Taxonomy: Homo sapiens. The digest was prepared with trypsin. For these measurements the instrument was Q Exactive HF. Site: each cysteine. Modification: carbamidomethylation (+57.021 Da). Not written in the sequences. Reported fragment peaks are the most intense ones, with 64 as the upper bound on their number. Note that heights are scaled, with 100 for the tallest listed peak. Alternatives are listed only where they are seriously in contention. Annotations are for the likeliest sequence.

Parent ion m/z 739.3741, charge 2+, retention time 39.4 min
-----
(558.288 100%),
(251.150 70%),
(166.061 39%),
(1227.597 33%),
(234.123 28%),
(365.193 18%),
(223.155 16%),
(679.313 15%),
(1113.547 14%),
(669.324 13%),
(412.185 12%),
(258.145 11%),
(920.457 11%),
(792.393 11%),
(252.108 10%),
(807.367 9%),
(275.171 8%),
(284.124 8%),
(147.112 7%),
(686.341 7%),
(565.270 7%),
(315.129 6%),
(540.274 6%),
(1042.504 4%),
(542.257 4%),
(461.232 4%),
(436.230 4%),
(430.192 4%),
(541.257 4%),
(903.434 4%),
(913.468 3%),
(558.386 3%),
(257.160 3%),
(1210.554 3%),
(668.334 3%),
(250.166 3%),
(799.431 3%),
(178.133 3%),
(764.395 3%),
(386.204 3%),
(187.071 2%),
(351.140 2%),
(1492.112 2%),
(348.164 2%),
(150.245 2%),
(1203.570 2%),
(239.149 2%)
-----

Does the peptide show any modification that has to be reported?
No, none to report.

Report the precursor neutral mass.
Take the m/z, subtract 1.00728, multiply what remains by 2, and you get 1476.734 Da.

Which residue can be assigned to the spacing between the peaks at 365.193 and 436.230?
Observed difference: 71.037. Matching residue: alanine (A). Residue mass: 71.037.

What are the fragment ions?
y1 +K 147.112 | y2 +Q 275.171 | y4 +GE 461.232 | y5 +P 558.288 | y6 +Q 686.341 | y7 +I 799.431 | y8 +N 913.468 | y9 +E 1042.504 | y10 +A 1113.547 | y11 +N 1227.597 | b2 +IH 251.150 | b3 +N 365.193 | b4 +A 436.230 | b5 +E 565.270 | b6 +N 679.313 | b7 +I 792.393 | b8 +Q 920.457 | b11 +PGE 1203.570 | y2-H2O 257.160 | y2-NH3 258.145 | y3-H2O 386.204 | y5-H2O 540.274 | y5-NH3 541.257 | y6-H2O 668.334 | y6-NH3 669.324 | y11-NH3 1210.554 | b3-NH3 348.164 | b8-NH3 903.434 | a2 223.155 | int GE 187.071 | int HN 252.108 | int PGE 284.124 | int NAE 315.129

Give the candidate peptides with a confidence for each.
1. IHNAENIQPGEQK [confident]

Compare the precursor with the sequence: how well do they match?
Referenced to the computed m/z of 739.3733, the error is +1.0 ppm.

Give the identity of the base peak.
Peak m/z 558.288 -> y5: the last 5 residues (PGEQK), charge 1+.